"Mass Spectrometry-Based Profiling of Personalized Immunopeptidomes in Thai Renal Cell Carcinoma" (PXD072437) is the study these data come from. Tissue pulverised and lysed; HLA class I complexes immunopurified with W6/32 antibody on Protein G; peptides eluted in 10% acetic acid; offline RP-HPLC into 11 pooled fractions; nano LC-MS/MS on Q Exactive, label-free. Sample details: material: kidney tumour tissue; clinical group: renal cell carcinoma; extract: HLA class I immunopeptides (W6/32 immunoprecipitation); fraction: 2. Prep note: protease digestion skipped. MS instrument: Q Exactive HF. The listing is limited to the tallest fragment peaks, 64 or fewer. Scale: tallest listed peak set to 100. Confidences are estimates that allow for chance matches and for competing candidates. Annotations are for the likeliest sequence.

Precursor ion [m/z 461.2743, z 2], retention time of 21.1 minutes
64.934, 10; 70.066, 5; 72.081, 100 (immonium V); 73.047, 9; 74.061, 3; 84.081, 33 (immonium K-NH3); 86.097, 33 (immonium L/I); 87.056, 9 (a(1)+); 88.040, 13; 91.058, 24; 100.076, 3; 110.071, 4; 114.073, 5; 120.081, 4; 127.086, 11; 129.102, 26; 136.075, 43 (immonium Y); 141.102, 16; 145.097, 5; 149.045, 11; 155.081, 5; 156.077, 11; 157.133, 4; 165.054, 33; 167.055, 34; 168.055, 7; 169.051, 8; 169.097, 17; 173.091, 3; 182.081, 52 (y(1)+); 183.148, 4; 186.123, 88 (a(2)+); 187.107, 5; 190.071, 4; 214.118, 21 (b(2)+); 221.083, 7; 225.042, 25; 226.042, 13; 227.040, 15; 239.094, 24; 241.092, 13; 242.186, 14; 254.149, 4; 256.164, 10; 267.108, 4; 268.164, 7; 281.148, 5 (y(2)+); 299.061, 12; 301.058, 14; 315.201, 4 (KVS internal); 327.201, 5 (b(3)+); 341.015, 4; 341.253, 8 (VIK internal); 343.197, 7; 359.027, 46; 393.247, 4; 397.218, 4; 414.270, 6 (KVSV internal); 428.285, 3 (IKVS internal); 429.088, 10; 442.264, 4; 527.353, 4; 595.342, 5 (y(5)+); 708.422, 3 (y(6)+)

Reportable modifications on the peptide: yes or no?
No, none to report.

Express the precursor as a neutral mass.
By the relation M = (m/z − 1.00728) × 2, M is 920.534 Da.

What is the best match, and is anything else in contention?
NVIKVSVY (confidence 85%) / none of these (confidence 15%)

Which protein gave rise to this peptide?
COP9 signalosome complex subunit 1 (GPS1, Q13098), residues 204 to 211.